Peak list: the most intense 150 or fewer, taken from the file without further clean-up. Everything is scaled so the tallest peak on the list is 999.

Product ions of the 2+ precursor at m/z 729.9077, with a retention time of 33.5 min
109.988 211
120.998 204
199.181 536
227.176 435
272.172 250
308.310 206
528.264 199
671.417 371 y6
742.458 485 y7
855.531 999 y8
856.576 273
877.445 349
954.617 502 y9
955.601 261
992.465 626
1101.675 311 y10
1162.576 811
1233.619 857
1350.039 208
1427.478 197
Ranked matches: {"GDGQFVLAGNILVR": "fairly high, 90%"}
Modifications: none
Formula: C65H107N19O19
Monoisotopic mass: 1457.7991 Da
Cleavages seen: 5 of 13
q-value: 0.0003
Protein: Large ribosomal subunit protein bL27 (rpmA, A0A4P9C449)
Residues: 34-47
Organism: Eubacterium maltosivorans
Measured neutral mass: 1457.801 Da
Order not fixed by the main ion series: G1-Q4, G9-R14

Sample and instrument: Sample species: Eubacterium maltosivorans. The sample: material: cells; medium: basal medium with 2.5 g/L peptone and 2.5 g/L yeast extract; treatment: carnitine; dose: 20 mM; time: late exponential phase. The protease used was trypsin. The instrument was Orbitrap Exploris 480, and the fragmentation method was HCD.